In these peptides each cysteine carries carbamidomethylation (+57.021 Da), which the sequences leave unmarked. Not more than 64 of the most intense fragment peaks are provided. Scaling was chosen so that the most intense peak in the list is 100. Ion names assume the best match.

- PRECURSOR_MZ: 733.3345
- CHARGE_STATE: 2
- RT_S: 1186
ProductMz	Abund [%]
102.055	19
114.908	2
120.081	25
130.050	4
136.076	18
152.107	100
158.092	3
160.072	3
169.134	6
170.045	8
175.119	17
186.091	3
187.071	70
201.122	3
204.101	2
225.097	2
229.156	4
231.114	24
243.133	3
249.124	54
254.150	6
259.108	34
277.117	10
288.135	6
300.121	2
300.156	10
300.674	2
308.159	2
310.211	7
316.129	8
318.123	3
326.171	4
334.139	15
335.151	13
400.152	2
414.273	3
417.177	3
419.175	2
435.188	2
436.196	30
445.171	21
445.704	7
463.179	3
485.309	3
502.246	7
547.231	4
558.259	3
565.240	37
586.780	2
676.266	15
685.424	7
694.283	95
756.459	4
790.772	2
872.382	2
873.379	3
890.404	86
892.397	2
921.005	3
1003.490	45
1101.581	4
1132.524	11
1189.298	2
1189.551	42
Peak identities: [(175.119, "y1"), (335.151, "y2"), (436.196, "y3"), (565.240, "y4"), (694.283, "y5"), (890.404, "y6"), (445.704, "y6++"), (1003.490, "y7"), (502.246, "y7++"), (1132.524, "y8"), (1189.551, "y9"), (277.117, "b2"), (334.139, "b3"), (463.179, "b4"), (158.092, "y1-NH3"), (318.123, "y2-NH3"), (419.175, "y3-NH3"), (547.231, "y4-H2O"), (676.266, "y5-H2O"), (872.382, "y6-H2O"), (873.379, "y6-NH3"), (259.108, "b2-H2O"), (316.129, "b3-H2O"), (445.171, "b4-H2O"), (558.259, "b5-H2O"), (102.055, "a1"), (249.124, "a2"), (435.188, "a4"), (187.071, "int(GE)"), (243.133, "int(EL)"), (300.156, "int(GEL)"), (308.159, "int(K[Crotonyl]E-H2O)"), (310.211, "int(LK[Crotonyl])"), (326.171, "int(K[Crotonyl]E)"), (120.081, "imm F")]
Assignment: EFGELK[Crotonyl]EETCR 0.99
Share of listed intensity explained: 75%
Organism: Escherichia coli

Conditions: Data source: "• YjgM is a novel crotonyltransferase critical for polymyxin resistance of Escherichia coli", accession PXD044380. Material from Escherichia coli was analysed. Conditions of this sample: material: whole-cell protein; genotype: wild type; extract: crotonyl-lysine peptide enrichment. The protease here was trypsin. Instrument used: Q Exactive. Fragmentation used: HCD.